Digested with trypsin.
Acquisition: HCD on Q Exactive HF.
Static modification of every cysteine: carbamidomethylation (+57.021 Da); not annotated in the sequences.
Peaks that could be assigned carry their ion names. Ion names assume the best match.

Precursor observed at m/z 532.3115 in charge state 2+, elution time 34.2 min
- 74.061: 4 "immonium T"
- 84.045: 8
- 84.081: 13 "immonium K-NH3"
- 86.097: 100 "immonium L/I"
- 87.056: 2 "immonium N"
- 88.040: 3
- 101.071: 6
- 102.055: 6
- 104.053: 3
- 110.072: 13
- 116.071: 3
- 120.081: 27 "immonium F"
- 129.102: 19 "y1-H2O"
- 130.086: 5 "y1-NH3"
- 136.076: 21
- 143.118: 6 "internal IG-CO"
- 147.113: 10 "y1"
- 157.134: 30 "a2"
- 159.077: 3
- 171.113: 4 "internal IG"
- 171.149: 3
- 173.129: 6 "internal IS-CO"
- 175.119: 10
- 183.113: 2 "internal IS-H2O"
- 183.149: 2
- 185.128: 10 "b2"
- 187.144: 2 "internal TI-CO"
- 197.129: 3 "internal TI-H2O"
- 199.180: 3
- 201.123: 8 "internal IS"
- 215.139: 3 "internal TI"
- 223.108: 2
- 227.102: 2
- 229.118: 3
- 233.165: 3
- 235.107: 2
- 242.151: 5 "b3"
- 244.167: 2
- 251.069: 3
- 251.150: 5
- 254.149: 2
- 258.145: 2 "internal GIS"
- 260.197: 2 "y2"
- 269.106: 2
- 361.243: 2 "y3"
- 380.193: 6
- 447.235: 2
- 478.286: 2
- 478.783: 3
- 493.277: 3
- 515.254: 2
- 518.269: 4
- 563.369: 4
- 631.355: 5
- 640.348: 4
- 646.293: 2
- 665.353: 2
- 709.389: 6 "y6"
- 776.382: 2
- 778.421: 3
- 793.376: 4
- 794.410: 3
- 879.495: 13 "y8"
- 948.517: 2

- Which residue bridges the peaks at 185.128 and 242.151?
  The gap comes to 57.023. The residue that fits is glycine (G), residue mass 57.021.

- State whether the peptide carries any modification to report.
  No, nothing to report.

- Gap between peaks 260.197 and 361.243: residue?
  Observed difference: 101.046. Matching residue: threonine (T). Residue mass: 101.048.

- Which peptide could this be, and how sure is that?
  AIGISNFTIK
Match confidence: 0.99

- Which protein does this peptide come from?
  NADP-dependent oxidoreductase domain-containing protein (PMEA_00008692, A0AAU9WP74, Pocillopora meandrina), residues 147 to 156; the same sequence is also encoded elsewhere (other genes: 3).

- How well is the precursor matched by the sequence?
  Calculated m/z 532.3109 implies an error of +1.0 ppm.

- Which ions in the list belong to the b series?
  b2 and b3.

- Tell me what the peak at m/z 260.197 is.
  m/z 260.197: y2, the last 2 residues (IK), charge 1+.